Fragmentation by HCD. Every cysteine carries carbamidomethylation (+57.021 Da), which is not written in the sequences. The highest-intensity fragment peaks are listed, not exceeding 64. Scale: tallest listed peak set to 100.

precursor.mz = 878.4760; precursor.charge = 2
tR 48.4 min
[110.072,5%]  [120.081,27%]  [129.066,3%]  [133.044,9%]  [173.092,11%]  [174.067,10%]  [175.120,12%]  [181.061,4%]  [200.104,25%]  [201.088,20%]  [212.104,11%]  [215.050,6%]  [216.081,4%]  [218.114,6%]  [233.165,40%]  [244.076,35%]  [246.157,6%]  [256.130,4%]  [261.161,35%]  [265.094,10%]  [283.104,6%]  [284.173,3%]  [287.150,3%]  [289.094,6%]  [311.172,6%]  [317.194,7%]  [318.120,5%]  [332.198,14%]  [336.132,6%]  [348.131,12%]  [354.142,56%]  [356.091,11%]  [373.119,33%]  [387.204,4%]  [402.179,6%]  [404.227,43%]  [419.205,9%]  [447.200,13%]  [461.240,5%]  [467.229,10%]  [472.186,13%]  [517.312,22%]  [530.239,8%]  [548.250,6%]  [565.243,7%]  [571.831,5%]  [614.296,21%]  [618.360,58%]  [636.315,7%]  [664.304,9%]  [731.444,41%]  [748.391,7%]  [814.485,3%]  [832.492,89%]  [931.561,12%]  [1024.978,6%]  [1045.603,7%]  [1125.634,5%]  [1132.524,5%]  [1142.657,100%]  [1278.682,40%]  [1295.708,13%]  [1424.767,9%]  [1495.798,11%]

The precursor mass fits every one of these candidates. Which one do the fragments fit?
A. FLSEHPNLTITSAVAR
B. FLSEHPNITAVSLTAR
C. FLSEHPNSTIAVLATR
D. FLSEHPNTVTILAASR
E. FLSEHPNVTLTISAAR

E, i.e. FLSEHPNVTLTISAAR. For the b and y ions, the match counts are 10 for A, 10 for B, 9 for C, 12 for D and 15 for E.

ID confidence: 99%
Peaks accounted for: 110.072 Imm-H; 120.081 Imm-F; 175.120 y1; 212.104 internal-PN; 233.165 a2; 246.157 y2; 261.161 b2; 311.172 internal-PNV; 317.194 y3; 336.132 internal-SEH-H2O; 354.142 internal-SEH; 387.204 y4-NH3; 404.227 y4; 467.229 internal-LSEH; 517.312 y5; 571.831 y11^2; 614.296 b5; 618.360 y6; 731.444 y7; 814.485 y8-H2O; 832.492 y8; 931.561 y9; 1045.603 y10; 1125.634 y11-NH3; 1142.657 y11; 1495.798 y14